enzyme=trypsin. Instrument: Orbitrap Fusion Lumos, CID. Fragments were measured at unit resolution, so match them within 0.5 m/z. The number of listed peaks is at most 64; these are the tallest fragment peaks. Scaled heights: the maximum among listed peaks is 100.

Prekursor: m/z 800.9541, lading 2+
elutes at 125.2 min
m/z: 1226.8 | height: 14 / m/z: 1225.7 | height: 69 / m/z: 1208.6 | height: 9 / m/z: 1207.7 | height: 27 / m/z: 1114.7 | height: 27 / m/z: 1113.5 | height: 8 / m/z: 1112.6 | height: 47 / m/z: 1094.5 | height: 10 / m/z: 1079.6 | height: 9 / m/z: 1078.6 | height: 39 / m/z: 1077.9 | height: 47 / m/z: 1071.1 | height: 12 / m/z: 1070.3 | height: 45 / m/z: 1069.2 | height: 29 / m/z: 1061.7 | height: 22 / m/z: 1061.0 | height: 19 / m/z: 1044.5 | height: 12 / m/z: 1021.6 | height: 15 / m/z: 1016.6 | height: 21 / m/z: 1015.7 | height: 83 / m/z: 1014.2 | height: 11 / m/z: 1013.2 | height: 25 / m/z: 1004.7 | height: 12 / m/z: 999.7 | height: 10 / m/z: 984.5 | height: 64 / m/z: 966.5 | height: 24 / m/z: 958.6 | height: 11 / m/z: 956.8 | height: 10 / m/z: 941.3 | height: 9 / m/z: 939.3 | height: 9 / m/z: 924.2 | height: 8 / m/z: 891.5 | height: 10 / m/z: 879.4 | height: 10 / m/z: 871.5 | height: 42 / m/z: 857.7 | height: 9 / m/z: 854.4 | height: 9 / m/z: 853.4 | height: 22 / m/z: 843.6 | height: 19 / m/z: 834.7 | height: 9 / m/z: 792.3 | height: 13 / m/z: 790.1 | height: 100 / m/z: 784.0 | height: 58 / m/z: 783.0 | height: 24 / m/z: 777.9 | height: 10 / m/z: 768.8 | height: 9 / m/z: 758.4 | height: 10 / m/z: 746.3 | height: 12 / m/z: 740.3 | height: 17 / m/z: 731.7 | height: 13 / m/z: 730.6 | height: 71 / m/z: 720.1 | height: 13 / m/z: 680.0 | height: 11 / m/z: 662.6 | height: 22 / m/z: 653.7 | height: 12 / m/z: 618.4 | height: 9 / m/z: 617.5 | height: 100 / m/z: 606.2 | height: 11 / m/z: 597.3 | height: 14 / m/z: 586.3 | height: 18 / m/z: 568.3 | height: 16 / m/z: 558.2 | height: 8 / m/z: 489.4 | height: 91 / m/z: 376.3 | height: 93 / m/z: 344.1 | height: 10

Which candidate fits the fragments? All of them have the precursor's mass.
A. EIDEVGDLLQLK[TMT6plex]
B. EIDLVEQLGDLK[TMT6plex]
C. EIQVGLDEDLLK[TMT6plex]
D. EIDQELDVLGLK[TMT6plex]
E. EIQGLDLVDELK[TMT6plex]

EIDEVGDLLQLK[TMT6plex], choice A. For the b and y ions, the match counts are 16 for A, 5 for B, 6 for C, 8 for D and 7 for E.

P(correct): 99%
Fragment assignments: {"y1": 376.3, "y2": 489.4, "b5-H2O": 568.3, "b5": 586.3, "y3": 617.5, "y3 isotope": 618.4, "y10++": 680.0, "y4": 730.6, "y4 isotope": 731.7, "b7-H2O": 740.3, "b7": 758.4, "precursor-H2O++": 792.3, "y5": 843.6, "b8-H2O": 853.4, "b8-H2O isotope": 854.4, "b8": 871.5, "y6": 958.6, "b9-H2O": 966.5, "b9": 984.5, "y7": 1015.7, "y7 isotope": 1016.6, "b10": 1112.6, "b10 isotope": 1113.5, "y8": 1114.7, "b11-H2O": 1207.7, "b11": 1225.7}